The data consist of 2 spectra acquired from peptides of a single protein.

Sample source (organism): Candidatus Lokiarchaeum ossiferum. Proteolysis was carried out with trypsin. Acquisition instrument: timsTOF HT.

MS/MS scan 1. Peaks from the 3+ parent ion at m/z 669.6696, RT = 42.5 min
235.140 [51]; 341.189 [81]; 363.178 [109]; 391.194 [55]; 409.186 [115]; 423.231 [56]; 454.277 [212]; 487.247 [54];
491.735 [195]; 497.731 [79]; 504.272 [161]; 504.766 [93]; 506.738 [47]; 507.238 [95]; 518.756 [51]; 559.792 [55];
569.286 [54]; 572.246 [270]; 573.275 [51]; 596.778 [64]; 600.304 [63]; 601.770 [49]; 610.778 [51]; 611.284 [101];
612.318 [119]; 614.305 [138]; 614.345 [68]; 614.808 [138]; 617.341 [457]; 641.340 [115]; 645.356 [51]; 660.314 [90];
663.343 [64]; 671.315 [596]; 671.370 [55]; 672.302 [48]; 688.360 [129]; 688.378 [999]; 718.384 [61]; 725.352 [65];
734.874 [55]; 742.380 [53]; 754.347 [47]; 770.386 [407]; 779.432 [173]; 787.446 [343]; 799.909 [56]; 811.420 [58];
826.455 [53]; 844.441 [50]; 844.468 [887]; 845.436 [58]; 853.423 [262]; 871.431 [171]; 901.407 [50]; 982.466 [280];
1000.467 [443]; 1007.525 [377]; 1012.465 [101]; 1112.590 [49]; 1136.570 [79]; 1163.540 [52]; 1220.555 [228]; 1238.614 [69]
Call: GDVHYVVTEYGVAYLHGK - 0.99
Identified fragments: {"688.378": "y6", "844.468": "y8", "671.315": "b6", "617.341": "y5", "1000.467": "b9", "770.386": "b7", "1007.525": "y9", "787.446": "y7", "982.466": "b9-H2O", "572.246": "b5", "853.423": "b8-H2O", "1220.555": "b11", "454.277": "y4", "491.735": "b9-H2O 2+", "871.431": "b8", "504.272": "y9 2+", "612.318": "y16 3+", "409.186": "b4", "660.314": "b12 2+", "341.189": "y3", "1136.570": "y10", "718.384": "y13 2+", "799.909": "y14 2+", "559.792": "y10-H2O 2+", "1163.540": "b10", "573.275": "b10-H2O 2+", "610.778": "b11 2+", "601.770": "b11-H2O 2+"}

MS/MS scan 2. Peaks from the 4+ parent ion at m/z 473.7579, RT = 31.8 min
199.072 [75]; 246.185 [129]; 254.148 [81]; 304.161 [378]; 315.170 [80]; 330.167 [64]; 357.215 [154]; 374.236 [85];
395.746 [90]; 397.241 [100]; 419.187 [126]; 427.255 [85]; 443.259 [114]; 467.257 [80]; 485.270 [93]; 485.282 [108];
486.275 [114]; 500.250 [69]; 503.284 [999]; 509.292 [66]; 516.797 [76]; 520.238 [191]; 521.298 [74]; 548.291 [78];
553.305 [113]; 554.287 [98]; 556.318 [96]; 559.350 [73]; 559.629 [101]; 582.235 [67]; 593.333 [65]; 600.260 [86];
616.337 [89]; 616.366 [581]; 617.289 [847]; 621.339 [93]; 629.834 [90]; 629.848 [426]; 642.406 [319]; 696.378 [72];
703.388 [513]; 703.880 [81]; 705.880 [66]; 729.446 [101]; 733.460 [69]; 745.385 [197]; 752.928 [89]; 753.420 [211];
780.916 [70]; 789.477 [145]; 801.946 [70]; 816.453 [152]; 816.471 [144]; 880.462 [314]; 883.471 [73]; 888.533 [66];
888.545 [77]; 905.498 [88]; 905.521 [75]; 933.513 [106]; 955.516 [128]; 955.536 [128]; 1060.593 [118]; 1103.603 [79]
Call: SKGDVFFRPIKPTDER - 0.99
Identified fragments: {"617.289": "y5", "703.388": "y11 2+", "629.848": "y10 2+", "304.161": "y2", "745.385": "y6", "520.238": "y4", "955.516": "y8", "419.187": "y3", "559.629": "y14 3+", "556.318": "y9 2+", "621.339": "y10-NH3 2+", "752.928": "y12 2+", "600.260": "y5-NH3"}

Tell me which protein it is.
Butyrate:acetyl-CoA coenzyme A-transferase (NEF87_002049, A0ABY6HTJ0).

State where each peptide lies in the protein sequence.
GDVHYVVTEYGVAYLHGK (390-407), SKGDVFFRPIKPTDER (467-482).

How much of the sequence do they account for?
That is 34 of 642 residues, so 5%.